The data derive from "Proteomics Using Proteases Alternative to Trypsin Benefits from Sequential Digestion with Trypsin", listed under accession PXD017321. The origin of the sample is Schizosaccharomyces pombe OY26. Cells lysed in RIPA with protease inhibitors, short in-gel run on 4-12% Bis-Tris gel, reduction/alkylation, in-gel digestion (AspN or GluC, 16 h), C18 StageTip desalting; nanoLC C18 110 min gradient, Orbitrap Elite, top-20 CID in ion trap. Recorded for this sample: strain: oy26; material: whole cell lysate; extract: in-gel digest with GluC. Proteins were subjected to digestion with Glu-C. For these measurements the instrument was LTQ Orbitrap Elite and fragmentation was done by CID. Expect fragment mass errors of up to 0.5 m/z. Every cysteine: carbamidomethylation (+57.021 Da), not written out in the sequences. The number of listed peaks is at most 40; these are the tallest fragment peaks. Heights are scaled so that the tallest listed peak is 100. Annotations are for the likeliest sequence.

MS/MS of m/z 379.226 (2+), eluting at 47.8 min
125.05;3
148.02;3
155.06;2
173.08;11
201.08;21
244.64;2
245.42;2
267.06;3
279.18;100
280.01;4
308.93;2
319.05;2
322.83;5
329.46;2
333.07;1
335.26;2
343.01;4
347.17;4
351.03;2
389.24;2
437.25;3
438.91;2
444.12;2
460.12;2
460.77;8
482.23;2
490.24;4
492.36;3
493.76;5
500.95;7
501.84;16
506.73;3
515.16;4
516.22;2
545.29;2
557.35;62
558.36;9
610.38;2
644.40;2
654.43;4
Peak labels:
y5^2+	279.18
y5	557.35
b2	201.08
a2	173.08
y5 iso1	558.36
y6^2+	322.83
y3	347.17
y1	148.02
y6	644.40
b6	610.38
Peptide matches:
#1 LSPLAKE, 99%
Matched intensity: 69%; Bond coverage: 4 of 6; Species: Schizosaccharomyces pombe; Observed mass: 756.437 Da; Order not shown by the fragments: P3-L4, A5-K6